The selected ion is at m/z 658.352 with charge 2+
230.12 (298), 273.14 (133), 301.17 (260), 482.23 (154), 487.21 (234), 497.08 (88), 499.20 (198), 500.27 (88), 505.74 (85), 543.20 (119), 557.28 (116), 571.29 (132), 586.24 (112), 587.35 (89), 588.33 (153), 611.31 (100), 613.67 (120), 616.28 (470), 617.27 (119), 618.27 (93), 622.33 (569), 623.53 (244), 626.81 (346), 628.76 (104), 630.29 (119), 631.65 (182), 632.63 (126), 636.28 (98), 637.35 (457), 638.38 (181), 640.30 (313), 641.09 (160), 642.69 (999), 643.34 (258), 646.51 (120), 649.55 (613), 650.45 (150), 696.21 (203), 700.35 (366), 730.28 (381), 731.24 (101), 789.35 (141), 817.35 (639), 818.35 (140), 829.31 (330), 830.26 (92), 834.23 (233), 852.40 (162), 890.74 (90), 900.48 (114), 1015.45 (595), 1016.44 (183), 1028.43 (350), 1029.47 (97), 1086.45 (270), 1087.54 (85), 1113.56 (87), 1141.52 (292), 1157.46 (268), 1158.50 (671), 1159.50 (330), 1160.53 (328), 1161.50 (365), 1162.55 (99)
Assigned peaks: a1 273.14, b1 301.17, y4-NH3 482.23, b2 487.21, y4 499.20, y4 isotope 500.27, y5 586.24, a3 588.33, b3 616.28, b3 isotope 617.27, precursor-H2O 2+ 649.55, y6 700.35, b4 730.28, b4 isotope 731.24, a5 789.35, b5 817.35, b5 isotope 818.35, y7 829.31, y7 isotope 830.26, y8 1015.45, y8 isotope 1016.44, b7 1028.43, b7 isotope 1029.47, a8 1113.56, b8 1141.52
Leading candidate: (+229.16)-AWENSPNLR (secure, 99%)
Modifications: a TMT 6/10/11-plex tag on the N-terminus | Calculated mass: 1314.6883 Da | Matched intensity: 42% | Protein: Protein PRRC2C (Prrc2c, Q3TLH4) | Position in protein: 2208-2216 | Organism: Mus musculus | Order taken from the database: P6-N7

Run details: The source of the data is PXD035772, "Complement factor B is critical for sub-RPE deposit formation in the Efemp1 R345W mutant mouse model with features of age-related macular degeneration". Sampled organism(s): Mus musculus. The protease here was trypsin. The instrument was Orbitrap Fusion Lumos, and the fragmentation method was CID. Fragment tolerance: 0.5 m/z.